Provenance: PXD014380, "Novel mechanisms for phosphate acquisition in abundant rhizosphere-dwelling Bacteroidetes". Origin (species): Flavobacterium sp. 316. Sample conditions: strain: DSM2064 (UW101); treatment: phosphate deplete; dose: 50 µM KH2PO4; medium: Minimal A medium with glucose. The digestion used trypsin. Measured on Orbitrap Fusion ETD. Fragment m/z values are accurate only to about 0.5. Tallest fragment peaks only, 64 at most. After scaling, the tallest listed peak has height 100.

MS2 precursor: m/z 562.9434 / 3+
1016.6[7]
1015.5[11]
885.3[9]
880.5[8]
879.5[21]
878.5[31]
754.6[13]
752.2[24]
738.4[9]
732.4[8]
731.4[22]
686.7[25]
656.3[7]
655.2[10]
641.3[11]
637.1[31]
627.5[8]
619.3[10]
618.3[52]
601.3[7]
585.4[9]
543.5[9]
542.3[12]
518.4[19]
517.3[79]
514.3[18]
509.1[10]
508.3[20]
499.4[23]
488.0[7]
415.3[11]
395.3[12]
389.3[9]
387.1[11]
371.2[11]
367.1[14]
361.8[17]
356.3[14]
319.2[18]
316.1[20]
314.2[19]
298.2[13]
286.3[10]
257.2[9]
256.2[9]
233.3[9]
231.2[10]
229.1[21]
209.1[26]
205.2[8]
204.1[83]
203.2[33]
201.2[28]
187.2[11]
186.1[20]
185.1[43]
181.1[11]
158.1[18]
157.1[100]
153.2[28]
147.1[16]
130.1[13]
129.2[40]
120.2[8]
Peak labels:
147.1 y1 +K
204.1 y2 +G
319.2 y3 +D
517.3 y5 +PT
618.3 y6 +T
731.4 y7 +I
878.5 y8 +F
1015.5 y9 +H
508.3 y9^2+
637.1 y12^2+ +ADA
686.7 y13^2+ +V
752.2 y14^2+ +M
185.1 b2 +SP
316.1 b3 +M
415.3 b4 +V
129.2 y1-18
157.1 a2
120.2 F immonium
518.4 y5 isotope
619.3 y6 isotope
732.4 y7 isotope
879.5 y8 isotope
1016.6 y9 isotope
Best match: SPMVADAHFITPTDGK [99%]
Mods: none
Calculated mass: 1685.8083 Da
Backbone bonds with an ion: 11 of 15
Source protein: Endonuclease I (NU08_0390, A0A444W582)
Protein positions: 122-137
Neutral mass: 1685.808 Da
Order taken from the database: S1-P2, A5-A7, P12-T13